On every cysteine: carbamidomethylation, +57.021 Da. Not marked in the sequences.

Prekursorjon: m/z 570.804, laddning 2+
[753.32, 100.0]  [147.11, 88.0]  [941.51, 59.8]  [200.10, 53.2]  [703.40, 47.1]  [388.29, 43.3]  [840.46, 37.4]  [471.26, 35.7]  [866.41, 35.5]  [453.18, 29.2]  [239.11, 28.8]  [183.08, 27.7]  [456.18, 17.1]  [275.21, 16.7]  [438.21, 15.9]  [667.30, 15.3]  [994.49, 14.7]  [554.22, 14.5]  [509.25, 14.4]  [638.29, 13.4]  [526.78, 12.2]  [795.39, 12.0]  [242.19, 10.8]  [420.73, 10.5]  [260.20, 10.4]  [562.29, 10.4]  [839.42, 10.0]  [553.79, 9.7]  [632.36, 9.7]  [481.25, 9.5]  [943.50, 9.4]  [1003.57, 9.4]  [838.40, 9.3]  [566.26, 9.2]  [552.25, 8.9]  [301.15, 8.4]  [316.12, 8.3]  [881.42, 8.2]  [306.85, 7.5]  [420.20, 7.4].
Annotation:
147.11  y1+
275.21  y2+
388.29  y3+
632.36  y5+
703.40  y6+
840.46  y7+
420.73  y7++
941.51  y8+
471.26  y8++
200.10  b2+
301.15  b3+
438.21  b4+
509.25  b5+
638.29  b6+
753.32  b7+
866.41  b8+
994.49  b9+
183.08  b2-NH3+
420.20  b4-H2O+
481.25  a5+
838.40  a8+
562.29  parent-NH3++
239.11  int(TH)
242.19  int(LK)
316.12  int(AED)
453.18  int(HAED)
Suggested sequence: AQTHAEDLKK (near certain, 99%)
Monoisotopic mass: 1139.5935 Da; Bond coverage: 8 of 9; Species: Bdellovibrio bacteriovorus; Neutral mass: 1139.593 Da; Order not fixed by the main ion series: A1-Q2

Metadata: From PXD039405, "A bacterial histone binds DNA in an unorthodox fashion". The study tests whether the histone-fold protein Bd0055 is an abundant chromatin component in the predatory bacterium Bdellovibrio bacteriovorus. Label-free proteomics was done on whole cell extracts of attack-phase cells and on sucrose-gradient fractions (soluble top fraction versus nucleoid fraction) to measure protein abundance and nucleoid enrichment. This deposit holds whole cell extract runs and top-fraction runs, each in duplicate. Sample details: organism: Bdellovibrio bacteriovorus; material: cells; extract: whole cell extract; method: Q Exactive, HCD, 120 min gradient. The digest was prepared with trypsin. Fragmentation = HCD.